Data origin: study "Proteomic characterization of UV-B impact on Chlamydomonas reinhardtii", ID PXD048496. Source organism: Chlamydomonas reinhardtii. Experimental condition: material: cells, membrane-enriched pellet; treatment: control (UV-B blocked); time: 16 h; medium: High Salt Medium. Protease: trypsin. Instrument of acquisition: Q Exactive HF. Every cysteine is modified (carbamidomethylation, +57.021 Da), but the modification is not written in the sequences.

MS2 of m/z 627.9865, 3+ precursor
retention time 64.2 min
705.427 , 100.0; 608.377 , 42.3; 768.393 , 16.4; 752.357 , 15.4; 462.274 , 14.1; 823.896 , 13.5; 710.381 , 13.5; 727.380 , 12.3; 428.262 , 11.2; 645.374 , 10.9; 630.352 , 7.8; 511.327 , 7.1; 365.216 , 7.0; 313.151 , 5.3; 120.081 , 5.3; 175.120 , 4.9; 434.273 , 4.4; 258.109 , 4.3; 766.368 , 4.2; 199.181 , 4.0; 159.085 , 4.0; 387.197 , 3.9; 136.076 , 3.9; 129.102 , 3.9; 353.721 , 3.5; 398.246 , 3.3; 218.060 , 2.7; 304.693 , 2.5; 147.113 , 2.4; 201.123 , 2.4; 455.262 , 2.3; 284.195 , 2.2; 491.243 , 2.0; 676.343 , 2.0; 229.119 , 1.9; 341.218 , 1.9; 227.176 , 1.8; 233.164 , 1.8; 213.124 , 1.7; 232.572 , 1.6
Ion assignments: 147.113 [y1 +K], 511.327 [y5], 608.377 [y6 +P], 304.693 [y6^2], 705.427 [y7 +P], 218.060 [b2 +GC], 129.102 [y1-H2O], 365.216 [internal-PPGL], 462.274 [internal-PPPGL]
Top hit: GCTTLEELCIPPPGLPK [strong, 90%]
Chemical formula: C82H136N20O26S2 | Theoretical neutral mass: 1880.9376 Da | Intensity explained: 51% | Measured neutral mass: 1880.938 Da